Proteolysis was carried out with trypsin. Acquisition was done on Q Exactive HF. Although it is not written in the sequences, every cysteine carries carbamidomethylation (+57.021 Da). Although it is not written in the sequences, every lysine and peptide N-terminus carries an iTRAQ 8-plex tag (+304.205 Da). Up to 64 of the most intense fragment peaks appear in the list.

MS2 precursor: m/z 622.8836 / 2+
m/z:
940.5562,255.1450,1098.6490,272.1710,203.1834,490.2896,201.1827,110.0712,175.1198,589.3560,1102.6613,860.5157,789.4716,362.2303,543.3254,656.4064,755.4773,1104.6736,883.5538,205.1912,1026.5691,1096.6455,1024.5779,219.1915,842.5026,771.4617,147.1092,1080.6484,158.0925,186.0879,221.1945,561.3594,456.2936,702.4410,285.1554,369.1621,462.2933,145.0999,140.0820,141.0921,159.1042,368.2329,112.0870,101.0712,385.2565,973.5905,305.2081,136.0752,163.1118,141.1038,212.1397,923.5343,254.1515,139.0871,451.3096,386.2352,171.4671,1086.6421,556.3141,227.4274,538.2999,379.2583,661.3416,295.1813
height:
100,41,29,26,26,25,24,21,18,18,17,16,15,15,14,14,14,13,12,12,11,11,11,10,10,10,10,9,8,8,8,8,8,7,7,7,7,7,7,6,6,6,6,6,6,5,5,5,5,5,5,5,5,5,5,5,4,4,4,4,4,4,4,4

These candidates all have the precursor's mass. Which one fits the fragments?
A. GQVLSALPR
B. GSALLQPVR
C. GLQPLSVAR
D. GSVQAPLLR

Selected: A, GQVLSALPR. A count of matched b and y ions gives 14 for A, 2 for B, 2 for C and 2 for D.

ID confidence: 0.99
Identified fragments: 101.0712 -> immonium Q, 112.0870 -> immonium R-NH3, 158.0925 -> y1-NH3, 175.1198 -> y1, 255.1450 -> y2-NH3, 272.1710 -> y2, 362.2303 -> b1, 368.2329 -> y3-NH3, 385.2565 -> y3, 456.2936 -> y4, 462.2933 -> a2, 490.2896 -> b2, 543.3254 -> y5, 561.3594 -> a3, 589.3560 -> b3, 656.4064 -> y6, 702.4410 -> b4, 755.4773 -> y7, 771.4617 -> b5-H2O, 789.4716 -> b5, 842.5026 -> b6-H2O, 860.5157 -> b6, 973.5905 -> b7